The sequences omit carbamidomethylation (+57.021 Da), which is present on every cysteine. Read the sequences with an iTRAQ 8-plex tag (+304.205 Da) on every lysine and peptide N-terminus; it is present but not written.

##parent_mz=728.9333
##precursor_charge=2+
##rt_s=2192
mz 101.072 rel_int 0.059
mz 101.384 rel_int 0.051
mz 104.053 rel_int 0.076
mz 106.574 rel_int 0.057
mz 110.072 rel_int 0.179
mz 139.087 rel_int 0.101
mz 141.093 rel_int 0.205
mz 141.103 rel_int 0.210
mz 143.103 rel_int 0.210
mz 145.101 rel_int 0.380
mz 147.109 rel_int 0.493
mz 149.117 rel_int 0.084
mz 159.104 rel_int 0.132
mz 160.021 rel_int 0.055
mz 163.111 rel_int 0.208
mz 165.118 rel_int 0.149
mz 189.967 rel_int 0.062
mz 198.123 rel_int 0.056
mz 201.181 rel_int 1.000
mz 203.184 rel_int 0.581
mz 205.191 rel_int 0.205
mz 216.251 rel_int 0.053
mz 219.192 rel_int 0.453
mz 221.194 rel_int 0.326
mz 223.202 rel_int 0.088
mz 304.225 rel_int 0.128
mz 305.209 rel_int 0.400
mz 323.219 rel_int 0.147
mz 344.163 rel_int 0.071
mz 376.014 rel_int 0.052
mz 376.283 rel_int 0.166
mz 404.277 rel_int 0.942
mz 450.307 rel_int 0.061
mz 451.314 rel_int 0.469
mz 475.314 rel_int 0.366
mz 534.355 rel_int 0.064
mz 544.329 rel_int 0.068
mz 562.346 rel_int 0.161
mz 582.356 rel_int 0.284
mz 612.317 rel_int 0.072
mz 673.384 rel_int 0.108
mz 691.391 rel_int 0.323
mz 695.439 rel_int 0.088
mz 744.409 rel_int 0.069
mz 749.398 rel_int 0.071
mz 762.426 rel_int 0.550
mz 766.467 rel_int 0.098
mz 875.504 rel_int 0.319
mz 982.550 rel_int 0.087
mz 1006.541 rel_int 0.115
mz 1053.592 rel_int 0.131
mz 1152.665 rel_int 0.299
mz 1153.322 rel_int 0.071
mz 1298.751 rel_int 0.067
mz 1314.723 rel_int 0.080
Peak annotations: y1+ +K at 451.314 | y2+ +M at 582.356 | y3+ +L at 695.439 | y4+ +A at 766.467 | y6+ +SE at 982.550 | y7+ +A at 1053.592 | b1+ +V at 404.277 | b2+ +A at 475.314 | b3+ +S at 562.346 | b4+ +E at 691.391 | b5+ +A at 762.426 | b6+ +L at 875.504 | b7+ +M at 1006.541 | b3-H2O+ at 544.329 | b4-H2O+ at 673.384 | b5-H2O+ at 744.409 | a1+ at 376.283 | a3+ at 534.355 | immonium M at 104.053 | tag ion at 305.209
First choice: VASEALMK (secure)
Chemical formula: C50[13C]14H113N15[15N]2O18S; Calculated mass: 1455.8581 Da; Residues whose order the peaks leave open: none

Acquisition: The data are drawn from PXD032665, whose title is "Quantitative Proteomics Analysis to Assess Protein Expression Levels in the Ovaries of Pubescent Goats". The sample material stems from Capra hircus. Recorded for this sample: strain: Anhui white goat; material: ovary; itraq mix: prepubertal and pubertal ovaries. The proteins had been digested by trypsin. Instrument = Q Exactive HF.